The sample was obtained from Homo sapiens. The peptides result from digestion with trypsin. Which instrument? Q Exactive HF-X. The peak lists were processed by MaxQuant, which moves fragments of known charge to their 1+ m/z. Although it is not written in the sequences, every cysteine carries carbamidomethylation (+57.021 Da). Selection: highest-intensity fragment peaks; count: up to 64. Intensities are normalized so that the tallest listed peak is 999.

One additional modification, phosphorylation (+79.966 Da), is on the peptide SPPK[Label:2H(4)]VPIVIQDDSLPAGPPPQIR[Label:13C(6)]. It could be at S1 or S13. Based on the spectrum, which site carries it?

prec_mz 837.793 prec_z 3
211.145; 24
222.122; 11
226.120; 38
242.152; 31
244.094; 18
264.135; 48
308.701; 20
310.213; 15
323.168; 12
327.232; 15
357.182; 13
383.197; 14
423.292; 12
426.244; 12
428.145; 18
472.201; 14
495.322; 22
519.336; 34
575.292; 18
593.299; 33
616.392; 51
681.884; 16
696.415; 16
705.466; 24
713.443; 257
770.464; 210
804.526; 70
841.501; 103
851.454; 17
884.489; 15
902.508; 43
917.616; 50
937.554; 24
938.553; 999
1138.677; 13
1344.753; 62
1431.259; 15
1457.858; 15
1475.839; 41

Assigned site S1: S[Phospho]PPK[Label:2H(4)]VPIVIQDDSLPAGPPPQIR[Label:13C(6)]. Judged by b5 at 593.299 and y11 at 1138.677, the fit is to S1 and not to S13.

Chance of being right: 99%
Annotated peaks:
ion	m/z
PI internal	211.145
PQ internal	226.120
IQ internal	242.152
QD internal	244.094
b3-H3PO4	264.135
y5++	308.701
VPI internal	310.213
PPK[Label:2H(4)] internal	327.232
b5-H3PO4	495.322
y4	519.336
b5-H2O	575.292
b5	593.299
y5	616.392
b13-H3PO4++	681.884
y6-NH3	696.415
b7-H3PO4	705.466
y6	713.443
y7	770.464
b8-H3PO4	804.526
y8	841.501
b8-H2O	884.489
b8	902.508
b9-H3PO4	917.616
y9	938.553
y11	1138.677
b14-H3PO4	1475.839